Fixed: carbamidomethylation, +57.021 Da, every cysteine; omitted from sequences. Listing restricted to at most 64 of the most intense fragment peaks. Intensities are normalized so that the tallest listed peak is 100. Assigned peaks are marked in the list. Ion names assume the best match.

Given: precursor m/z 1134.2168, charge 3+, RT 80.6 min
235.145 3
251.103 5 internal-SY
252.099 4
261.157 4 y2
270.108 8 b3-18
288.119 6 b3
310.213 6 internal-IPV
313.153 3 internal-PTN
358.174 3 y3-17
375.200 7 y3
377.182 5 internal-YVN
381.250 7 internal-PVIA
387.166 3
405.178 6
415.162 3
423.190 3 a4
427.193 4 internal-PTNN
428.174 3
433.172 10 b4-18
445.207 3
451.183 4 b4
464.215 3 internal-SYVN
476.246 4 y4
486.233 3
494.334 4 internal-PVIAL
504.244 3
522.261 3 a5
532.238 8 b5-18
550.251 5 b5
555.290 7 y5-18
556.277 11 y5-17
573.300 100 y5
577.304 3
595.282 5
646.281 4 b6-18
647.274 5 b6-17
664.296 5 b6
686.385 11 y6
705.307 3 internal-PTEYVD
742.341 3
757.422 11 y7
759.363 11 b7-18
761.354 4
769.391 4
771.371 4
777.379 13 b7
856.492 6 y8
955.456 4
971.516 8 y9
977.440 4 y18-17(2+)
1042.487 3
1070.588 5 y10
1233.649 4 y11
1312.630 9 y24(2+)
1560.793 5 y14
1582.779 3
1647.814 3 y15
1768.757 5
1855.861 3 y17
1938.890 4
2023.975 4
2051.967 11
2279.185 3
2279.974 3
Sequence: EASYVNIPVIALCDADSPTEYVDVAIPTNNK, carrying a sodium ion in place of a proton (+21.982 Da) at an undetermined site
Confidence: probable
Lower-ranked matches: n/a
From protein: Small ribosomal subunit protein uS2 (RPS0, A0A8S8ZKC6) | Species: Sordaria macrospora

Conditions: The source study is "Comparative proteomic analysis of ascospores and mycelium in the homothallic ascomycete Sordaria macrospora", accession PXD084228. The sample was prepared from Sordaria macrospora. Experimental condition: genotype: wild type; medium: SWG medium. Enzyme: trypsin. Mass spectrometer: Q Exactive HF. Fragmentation method: HCD.